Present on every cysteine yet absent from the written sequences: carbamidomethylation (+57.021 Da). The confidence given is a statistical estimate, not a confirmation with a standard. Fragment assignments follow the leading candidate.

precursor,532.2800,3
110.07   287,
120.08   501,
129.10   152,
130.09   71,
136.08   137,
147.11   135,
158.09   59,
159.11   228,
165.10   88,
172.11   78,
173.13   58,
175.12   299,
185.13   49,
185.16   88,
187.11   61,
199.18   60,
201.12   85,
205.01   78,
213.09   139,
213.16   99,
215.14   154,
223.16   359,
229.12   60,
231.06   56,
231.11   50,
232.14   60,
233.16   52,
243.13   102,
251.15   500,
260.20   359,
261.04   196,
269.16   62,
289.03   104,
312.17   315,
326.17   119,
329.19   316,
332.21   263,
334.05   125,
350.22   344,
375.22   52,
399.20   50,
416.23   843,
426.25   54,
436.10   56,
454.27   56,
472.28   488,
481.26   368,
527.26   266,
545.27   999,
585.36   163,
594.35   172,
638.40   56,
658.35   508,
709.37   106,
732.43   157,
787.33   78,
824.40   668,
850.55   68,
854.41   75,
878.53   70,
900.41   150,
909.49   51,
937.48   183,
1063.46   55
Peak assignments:
110.07	imm H
158.09	y1-NH3
165.10	y3²⁺
175.12	y1
185.16	internal-IV-CO
201.12	internal-ID-CO
213.16	internal-IV
215.14	internal-LE-CO
223.16	a2
229.12	internal-ID
231.06	internal-DD
231.11	internal-VM
232.14	y2
243.13	internal-LE
251.15	b2
312.17	y3-NH3
329.19	y3
332.21	b3-H2O
350.22	b3
399.20	y4-NH3
416.23	y4
481.26	b4
527.26	y5-H2O
545.27	y5
658.35	y6
709.37	b6
824.40	b7
909.49	a8
937.48	b8
Putative IDs: {"HIVMIDDLLESPGR": "99%"}
Modified residues: none | Molecular formula: C69H115N19O22S | Monoisotopic mass: 1593.8185 Da | Cleavages seen: 11 of 13 | Neutral mass: 1593.818 Da

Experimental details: Organisms in this study: Spodoptera frugiperda and Trichoplusia ni. Recorded for this sample: strain: Sf21; material: cells; extract: tryptic peptides, high pH reversed-phase prefractionated; method: MaxQuant Andromeda peak list, HCD FTMS. Protease used: trypsin. The peak lists were processed by MaxQuant, which moves fragments of known charge to their 1+ m/z.